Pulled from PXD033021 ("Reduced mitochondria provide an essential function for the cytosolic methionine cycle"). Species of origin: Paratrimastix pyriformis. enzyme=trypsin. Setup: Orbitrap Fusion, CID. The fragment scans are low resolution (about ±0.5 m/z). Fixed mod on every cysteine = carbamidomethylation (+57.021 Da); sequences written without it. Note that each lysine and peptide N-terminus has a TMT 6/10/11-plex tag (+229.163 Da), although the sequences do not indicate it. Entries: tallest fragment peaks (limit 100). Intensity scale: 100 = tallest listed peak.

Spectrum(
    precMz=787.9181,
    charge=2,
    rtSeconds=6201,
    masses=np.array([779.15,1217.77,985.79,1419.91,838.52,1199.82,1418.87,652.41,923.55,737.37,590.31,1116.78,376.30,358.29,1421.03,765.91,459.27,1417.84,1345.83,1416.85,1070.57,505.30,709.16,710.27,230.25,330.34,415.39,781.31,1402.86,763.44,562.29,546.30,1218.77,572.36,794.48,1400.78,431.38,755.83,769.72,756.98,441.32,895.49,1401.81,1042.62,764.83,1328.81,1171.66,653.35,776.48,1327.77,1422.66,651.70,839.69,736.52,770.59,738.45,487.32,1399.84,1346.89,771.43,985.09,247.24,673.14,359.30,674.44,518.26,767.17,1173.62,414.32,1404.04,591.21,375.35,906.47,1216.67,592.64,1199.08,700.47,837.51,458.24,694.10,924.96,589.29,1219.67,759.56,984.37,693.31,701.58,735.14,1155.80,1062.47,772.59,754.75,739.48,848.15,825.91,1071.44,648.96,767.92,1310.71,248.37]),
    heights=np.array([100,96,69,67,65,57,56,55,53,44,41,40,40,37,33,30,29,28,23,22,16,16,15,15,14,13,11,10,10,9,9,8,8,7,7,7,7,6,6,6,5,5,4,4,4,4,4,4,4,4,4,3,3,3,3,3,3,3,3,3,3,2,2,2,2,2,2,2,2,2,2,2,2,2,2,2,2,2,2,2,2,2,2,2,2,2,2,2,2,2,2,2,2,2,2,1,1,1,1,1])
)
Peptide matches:
  QTMFGEFEK (high, 99%)
Calculated monoisotopic mass: 1573.8216 Da
Protein's organism: Paratrimastix pyriformis
Residues whose order the peaks leave open: none
Ion assignments: 330.34 = a1, 358.29 = b1, 376.30 = y1, 431.38 = a2, 441.32 = b2-18, 459.27 = b2, 487.32 = y2-18, 505.30 = y2, 562.29 = a3, 572.36 = b3-18, 590.31 = b3, 591.21 = b3 iso1, 652.41 = y3, 653.35 = y3 iso1, 737.37 = b4, 738.45 = b4 iso1, 763.44 = y4-18, 776.48 = b5-18, 779.15 = prec-18^2+, 781.31 = y4, 794.48 = b5, 838.52 = y5, 839.69 = y5 iso1, 895.49 = a6, 906.47 = b6-17, 923.55 = b6, 985.79 = y6, 1042.62 = a7, 1070.57 = b7, 1071.44 = b7 iso1, 1116.78 = y7, 1171.66 = a8, 1199.82 = b8, 1217.77 = y8, 1218.77 = y8 iso1